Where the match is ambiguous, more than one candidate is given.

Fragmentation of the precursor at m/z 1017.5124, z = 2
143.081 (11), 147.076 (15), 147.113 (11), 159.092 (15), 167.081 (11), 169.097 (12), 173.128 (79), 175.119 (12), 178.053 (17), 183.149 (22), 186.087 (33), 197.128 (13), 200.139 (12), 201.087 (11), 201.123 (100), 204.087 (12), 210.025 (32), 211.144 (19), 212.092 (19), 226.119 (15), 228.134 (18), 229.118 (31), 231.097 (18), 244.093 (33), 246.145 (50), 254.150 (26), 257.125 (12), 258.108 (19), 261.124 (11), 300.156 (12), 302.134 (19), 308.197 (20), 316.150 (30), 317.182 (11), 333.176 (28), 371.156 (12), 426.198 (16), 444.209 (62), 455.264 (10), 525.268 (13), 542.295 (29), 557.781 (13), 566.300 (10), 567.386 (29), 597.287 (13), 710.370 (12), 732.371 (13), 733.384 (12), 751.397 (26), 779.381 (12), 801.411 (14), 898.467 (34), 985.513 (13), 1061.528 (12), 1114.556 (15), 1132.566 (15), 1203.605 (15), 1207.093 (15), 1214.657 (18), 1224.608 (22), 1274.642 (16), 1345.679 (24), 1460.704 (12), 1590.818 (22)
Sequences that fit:
- TVDQPPLFYNGLTEAAANL, 99%
Elemental formula: C92H140N22O30; Mass error: -0.2 ppm; Protein match: Opine dehydrogenase domain-containing protein (PLOB_00047653, A0ABN8PTI7); Protein positions: 304-322; Organism: Porites lobata; Order taken from the database: T1-V2, P5-L7, N10-L12, T13-A16, N18-L19
Explained peaks:
143.081 11 unknown
147.076 15 unknown
147.113 11 unknown
159.092 15 unknown
167.081 11 unknown
169.097 12 unknown
173.128 79 a2
175.119 12 unknown
178.053 17 unknown
183.149 22 unknown
186.087 33 unknown
197.128 13 unknown
200.139 12 unknown
201.087 11 unknown
201.123 100 b2
204.087 12 unknown
210.025 32 unknown
211.144 19 unknown
212.092 19 unknown
226.119 15 unknown
228.134 18 y2-H2O
229.118 31 y2-NH3
231.097 18 unknown
244.093 33 unknown
246.145 50 y2
254.150 26 unknown
257.125 12 int(AAN)
258.108 19 unknown
261.124 11 unknown
300.156 12 y3-NH3
302.134 19 int(TEA)
308.197 20 int(PPL)
316.150 30 b3
317.182 11 y3
333.176 28 unknown
371.156 12 unknown
426.198 16 b4-H2O
444.209 62 b4
455.264 10 int(PPLF)
525.268 13 unknown
542.295 29 unknown
557.781 13 unknown
566.300 10 unknown
567.386 29 unknown
597.287 13 unknown
710.370 12 unknown
732.371 13 int(PPLFYN)
733.384 12 b7-H2O
751.397 26 b7
779.381 12 unknown
801.411 14 unknown
898.467 34 b8
985.513 13 unknown
1061.528 12 b9
1114.556 15 unknown
1132.566 15 unknown
1203.605 15 unknown
1207.093 15 unknown
1214.657 18 unknown
1224.608 22 unknown
1274.642 16 unknown
1345.679 24 b12
1460.704 12 unknown
1590.818 22 y15

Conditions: Organism of origin: Porites lobata. Experimental condition: material: coral fragment; extract: host S9 post-mitochondrial protein fraction, tryptic digest. Cleavage enzyme: trypsin. MS2 spectra: HCD, acquired on Q Exactive.